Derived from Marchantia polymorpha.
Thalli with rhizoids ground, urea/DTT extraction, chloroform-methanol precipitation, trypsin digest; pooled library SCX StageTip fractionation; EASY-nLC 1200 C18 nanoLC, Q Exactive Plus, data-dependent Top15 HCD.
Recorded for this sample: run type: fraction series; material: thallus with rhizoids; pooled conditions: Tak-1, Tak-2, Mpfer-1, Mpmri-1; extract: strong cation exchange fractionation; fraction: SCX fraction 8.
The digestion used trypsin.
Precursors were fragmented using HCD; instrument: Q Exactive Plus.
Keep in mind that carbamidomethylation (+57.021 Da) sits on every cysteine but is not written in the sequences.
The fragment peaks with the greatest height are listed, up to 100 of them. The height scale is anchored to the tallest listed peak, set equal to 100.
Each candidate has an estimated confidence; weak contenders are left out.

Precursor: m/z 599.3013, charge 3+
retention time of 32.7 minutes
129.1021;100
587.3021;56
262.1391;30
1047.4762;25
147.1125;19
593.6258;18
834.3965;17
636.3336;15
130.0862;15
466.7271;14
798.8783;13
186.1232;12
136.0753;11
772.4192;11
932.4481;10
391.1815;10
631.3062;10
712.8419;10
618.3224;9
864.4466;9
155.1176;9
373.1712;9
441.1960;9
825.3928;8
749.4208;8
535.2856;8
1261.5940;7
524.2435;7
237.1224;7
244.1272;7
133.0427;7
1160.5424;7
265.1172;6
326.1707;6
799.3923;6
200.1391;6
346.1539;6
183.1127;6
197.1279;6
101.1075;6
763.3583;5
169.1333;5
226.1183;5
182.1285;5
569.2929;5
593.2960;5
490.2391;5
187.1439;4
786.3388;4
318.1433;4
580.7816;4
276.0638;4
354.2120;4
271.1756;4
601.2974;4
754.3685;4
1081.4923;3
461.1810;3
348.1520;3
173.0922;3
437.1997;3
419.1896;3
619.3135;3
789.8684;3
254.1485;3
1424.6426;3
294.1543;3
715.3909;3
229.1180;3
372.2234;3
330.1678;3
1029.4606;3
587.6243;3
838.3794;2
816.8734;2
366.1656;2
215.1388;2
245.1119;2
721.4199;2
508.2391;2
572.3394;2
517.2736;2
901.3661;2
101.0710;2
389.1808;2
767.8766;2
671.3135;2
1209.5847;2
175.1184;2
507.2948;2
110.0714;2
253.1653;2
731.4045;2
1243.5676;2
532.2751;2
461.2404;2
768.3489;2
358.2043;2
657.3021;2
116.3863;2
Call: KAATYTIDCGKPVEDK, 99%
Chemical formula: C77H126N20O27S; Error: -0.1 ppm; Backbone bonds with an ion: 14 of 15; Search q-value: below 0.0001; Protein: Large ribosomal subunit protein eL22 (AXG93_1520s1030, A0A176VGD8); Protein positions: 19-34; Taxon: Marchantia polymorpha; Neutral mass: 1794.882 Da; Order taken from the database: P12-V13
What each peak is:
| m/z | ion |
|---|---|
| 147.1125 | y1 |
| 262.1391 | y2 |
| 391.1815 | y3 |
| 587.3021 | y5 |
| 294.1543 | y5++ |
| 715.3909 | y6 |
| 358.2043 | y6++ |
| 772.4192 | y7 |
| 932.4481 | y8 |
| 466.7271 | y8++ |
| 1047.4762 | y9 |
| 524.2435 | y9++ |
| 580.7816 | y10++ |
| 1261.5940 | y11 |
| 631.3062 | y11++ |
| 712.8419 | y12++ |
| 763.3583 | y13++ |
| 798.8783 | y14++ |
| 834.3965 | y15++ |
| 200.1391 | b2 |
| 271.1756 | b3 |
| 372.2234 | b4 |
| 535.2856 | b5 |
| 636.3336 | b6 |
| 749.4208 | b7 |
| 864.4466 | b8 |
| 1081.4923 | b10 |
| 1209.5847 | b11 |
| 767.8766 | b14++ |
| 825.3928 | b15++ |
| 129.1021 | y1-H2O |
| 130.0862 | y1-NH3 |
| 244.1272 | y2-H2O |
| 245.1119 | y2-NH3 |
| 373.1712 | y3-H2O |
| 569.2929 | y5-H2O |
| 1029.4606 | y9-H2O |
| 789.8684 | y14-H2O++ |
| 182.1285 | b2-H2O |
| 183.1127 | b2-NH3 |
| 253.1653 | b3-H2O |
| 254.1485 | b3-NH3 |
| 354.2120 | b4-H2O |
| 517.2736 | b5-H2O |
| 618.3224 | b6-H2O |
| 619.3135 | b6-NH3 |
| 731.4045 | b7-H2O |
| 816.8734 | b15-NH3++ |
| 101.1075 | a1 |
| 507.2948 | a5 |
| 721.4199 | a7 |
| 593.2960 | precursor-H2O+++ |
| 593.6258 | precursor-NH3+++ |
| 169.1333 | internal PV-CO |
| 173.0922 | internal AT |
| 186.1232 | internal GK |
| 187.1439 | internal TI-CO |
| 197.1279 | internal PV |
| 215.1388 | internal TI |
| 229.1180 | internal ID |
| 237.1224 | internal TY-CO |
| 265.1172 | internal TY |
| 276.0638 | internal DC |
| 326.1707 | internal PVE |
| 330.1678 | internal TID |
| 346.1539 | internal CGK |
| 348.1520 | internal TYT-H2O |
| 366.1656 | internal TYT |
| 437.1997 | internal ATYT |
| 441.1960 | internal PVED |
| 461.1810 | internal DCGK |
| 133.0427 | imm C(cam) |
| 136.0753 | imm Y |